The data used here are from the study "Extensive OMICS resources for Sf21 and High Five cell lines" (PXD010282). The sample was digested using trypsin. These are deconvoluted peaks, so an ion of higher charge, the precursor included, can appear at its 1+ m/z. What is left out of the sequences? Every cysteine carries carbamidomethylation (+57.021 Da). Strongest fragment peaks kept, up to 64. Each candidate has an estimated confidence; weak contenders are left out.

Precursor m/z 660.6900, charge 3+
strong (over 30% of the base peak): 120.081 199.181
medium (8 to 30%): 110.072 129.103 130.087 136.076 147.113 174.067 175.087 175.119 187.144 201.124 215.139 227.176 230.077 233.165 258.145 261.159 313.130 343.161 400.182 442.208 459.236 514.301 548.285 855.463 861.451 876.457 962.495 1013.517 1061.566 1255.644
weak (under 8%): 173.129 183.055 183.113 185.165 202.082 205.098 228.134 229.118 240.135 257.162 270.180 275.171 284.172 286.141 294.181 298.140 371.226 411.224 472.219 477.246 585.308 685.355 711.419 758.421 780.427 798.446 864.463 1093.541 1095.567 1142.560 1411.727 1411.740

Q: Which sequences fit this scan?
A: LLNDLGVLEHSQLAW(+15.99)QK (prob. 0.90)

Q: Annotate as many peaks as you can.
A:
147.113 → y1
275.171 → y2
477.246 → y3
548.285 → y4
876.457 → y7
1013.517 → y8
1142.560 → y9
1255.644 → y10
1411.727 → y12
227.176 → b2
129.103 → y1-H2O
130.087 → y1-NH3
257.162 → y2-H2O
258.145 → y2-NH3
459.236 → y3-H2O
199.181 → a2
270.180 → internal-LGV
286.141 → internal-DLG
343.161 → internal-LND
400.182 → internal-NDLG
110.072 → immonium H